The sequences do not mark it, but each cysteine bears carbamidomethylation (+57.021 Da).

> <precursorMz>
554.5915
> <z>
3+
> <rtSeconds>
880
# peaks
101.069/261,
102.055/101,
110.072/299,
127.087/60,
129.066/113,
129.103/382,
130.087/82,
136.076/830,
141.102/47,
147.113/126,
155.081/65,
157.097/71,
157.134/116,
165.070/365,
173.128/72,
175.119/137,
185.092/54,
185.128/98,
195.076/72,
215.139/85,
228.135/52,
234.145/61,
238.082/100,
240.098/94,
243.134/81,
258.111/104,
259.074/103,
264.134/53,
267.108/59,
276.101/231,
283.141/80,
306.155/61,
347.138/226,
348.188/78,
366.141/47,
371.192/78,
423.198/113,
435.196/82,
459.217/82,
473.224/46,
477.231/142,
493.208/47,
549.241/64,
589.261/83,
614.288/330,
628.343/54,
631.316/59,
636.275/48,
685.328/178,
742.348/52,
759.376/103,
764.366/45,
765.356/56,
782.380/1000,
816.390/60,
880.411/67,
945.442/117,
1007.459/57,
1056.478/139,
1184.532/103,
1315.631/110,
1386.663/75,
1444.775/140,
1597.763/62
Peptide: M(+15.99)QALEQYPAHENSK (prob. 99%)
Molecular formula: C70H108N20O25S
Monoisotopic mass: 1660.7515 Da
Precursor error: +0.7 ppm
Explained intensity: 70%
Backbone bonds with an ion: 11 of 13
Assignments: 147.113 is y1; 234.145 is y2; 348.188 is y3; 477.231 is y4; 614.288 is y5; 685.328 is y6; 782.380 is y7; 945.442 is y8; 473.224 is y8^2; 1315.631 is y11; 1386.663 is y12; 276.101 is b2; 347.138 is b3; 589.261 is b5; 129.103 is y1-H2O; 130.087 is y1-NH3; 459.217 is y4-H2O; 764.366 is y7-H2O; 765.356 is y7-NH3; 1056.478 is y9-NH3; 1184.532 is y10-H2O; 259.074 is b2-NH3; 283.141 is b3-CH4SO; 816.390 is b7-CH4SO; 157.134 is int AL-CO; 185.128 is int AL; 215.139 is int LE-CO; 243.134 is int LE; 267.108 is int HE; 306.155 is int PAH; 371.192 is int LEQ; 435.196 is int PAHE; 549.241 is int PAHEN; 636.275 is int PAHENS; 102.055 is imm E; 110.072 is imm H; 136.076 is imm Y

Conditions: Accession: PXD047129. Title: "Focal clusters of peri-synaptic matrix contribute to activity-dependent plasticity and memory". Sample organism: Mus musculus. Peptides were generated by digestion with trypsin. Measured on Q Exactive HF.